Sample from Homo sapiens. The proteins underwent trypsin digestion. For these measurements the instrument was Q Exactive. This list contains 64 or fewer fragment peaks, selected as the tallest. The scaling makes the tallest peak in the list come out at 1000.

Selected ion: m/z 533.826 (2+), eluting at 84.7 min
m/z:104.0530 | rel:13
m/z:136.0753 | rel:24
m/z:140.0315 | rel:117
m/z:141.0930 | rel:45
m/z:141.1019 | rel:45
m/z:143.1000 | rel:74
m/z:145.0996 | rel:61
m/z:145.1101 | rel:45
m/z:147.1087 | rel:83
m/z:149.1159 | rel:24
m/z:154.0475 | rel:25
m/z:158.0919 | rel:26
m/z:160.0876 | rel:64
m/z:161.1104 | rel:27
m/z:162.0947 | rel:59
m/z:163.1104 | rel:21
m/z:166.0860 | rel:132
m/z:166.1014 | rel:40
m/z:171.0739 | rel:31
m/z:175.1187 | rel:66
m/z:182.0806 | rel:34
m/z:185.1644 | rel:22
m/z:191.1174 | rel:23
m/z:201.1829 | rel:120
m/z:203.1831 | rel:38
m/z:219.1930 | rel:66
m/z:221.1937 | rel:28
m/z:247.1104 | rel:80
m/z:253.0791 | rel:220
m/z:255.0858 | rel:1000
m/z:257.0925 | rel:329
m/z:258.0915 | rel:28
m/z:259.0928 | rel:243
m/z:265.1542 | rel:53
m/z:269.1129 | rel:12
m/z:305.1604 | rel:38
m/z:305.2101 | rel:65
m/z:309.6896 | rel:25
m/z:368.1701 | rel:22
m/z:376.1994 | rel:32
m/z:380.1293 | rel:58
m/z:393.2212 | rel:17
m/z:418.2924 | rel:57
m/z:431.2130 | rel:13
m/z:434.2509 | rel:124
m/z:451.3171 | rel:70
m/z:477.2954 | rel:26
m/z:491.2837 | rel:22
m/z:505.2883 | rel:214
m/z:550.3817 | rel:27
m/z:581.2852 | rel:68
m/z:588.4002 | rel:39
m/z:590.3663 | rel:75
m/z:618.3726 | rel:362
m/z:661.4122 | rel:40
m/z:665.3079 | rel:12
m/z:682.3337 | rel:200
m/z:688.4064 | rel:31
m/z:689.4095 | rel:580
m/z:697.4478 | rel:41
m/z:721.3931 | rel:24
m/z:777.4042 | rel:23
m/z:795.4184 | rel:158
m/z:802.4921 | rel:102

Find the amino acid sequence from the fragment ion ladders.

The neutral mass is 1065.637 Da for the 2+ precursor at m/z 533.826.

b ladder, read from the N-terminal end, beginning with a proton (1.007):
b1 434.2509: +433.2436 = E with the terminal +304.21
b2 505.2883: +71.0374 = A
b3 618.3726: +113.0843 = L/I
b4 689.4095: +71.0369 = A
b5 802.4921: +113.0826 = L/I
Gap between the last b ion and the whole peptide (MH+, less water): 246.14 = maybe F + V; order not shown

Reading, N- to C-terminus: (+304.21)-EALAL<gap 246.14> (unresolved stretches are given as masses). Leu and Ile weigh the same, so both are written L.

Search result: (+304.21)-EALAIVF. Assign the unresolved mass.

VF weighs 246.137, for the gap of 246.14.
Peptide mass: 1065.638 Da (calculated).

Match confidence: confident, 98%
Fragment assignments: y1 at 166.0860, y2 at 265.1542, b1 at 434.2509, b2 at 505.2883, b3 at 618.3726, b4 at 689.4095, b5 at 802.4921, a2 at 477.2954, a4 at 661.4122, whole tag at 305.2101